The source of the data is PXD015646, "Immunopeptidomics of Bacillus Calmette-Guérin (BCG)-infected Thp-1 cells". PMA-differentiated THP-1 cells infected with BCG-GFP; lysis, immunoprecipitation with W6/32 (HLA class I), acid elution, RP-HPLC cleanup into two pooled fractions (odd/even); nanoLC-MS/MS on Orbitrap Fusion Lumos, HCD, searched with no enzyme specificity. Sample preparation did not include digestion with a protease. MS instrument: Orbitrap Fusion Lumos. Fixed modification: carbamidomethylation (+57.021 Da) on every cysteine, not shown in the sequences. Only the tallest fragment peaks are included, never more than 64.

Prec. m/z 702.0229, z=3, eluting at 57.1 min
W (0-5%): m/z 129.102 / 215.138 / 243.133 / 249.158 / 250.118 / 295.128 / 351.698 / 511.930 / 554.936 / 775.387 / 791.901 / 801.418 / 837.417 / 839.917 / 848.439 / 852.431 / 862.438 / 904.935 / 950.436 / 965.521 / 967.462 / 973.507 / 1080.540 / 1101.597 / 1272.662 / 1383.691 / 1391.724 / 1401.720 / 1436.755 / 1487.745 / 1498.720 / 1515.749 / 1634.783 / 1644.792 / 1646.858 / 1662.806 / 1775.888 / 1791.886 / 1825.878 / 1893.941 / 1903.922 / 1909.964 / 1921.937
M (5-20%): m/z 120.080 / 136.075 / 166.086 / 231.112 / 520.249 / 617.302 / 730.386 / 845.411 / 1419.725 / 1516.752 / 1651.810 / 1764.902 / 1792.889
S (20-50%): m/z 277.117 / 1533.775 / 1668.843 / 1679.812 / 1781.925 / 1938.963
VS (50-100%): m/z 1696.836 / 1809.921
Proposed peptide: YREAPIDKKGNFNYIEF 0.99
Calculated monoisotopic mass: 2103.0425 Da
Precursor mass error: +2.1 ppm
Bonds covered: 12 of 16
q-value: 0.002
Residues whose order the peaks leave open: Y1-A4, G10-N11
Fragment annotation:
- 120.08: imm(F)
- 136.08: imm(Y)
- 166.09: y1
- 215.14: internal IE-CO
- 243.13: internal IE
- 277.12: y2-H2O
- 295.13: y2
- 520.25: b4
- 617.30: b5
- 730.39: b6
- 839.92: b14-H2O++
- 845.41: b7
- 973.51: b8
- 1101.60: b9
- 1272.66: b11
- 1401.72: b12-H2O
- 1419.73: b12
- 1487.75: y12
- 1516.75: b13-NH3
- 1533.78: b13
- 1668.84: a14
- 1679.81: b14-NH3
- 1696.84: b14
- 1781.93: a15
- 1792.89: b15-NH3
- 1809.92: b15
- 1921.94: b16-NH3
- 1938.96: b16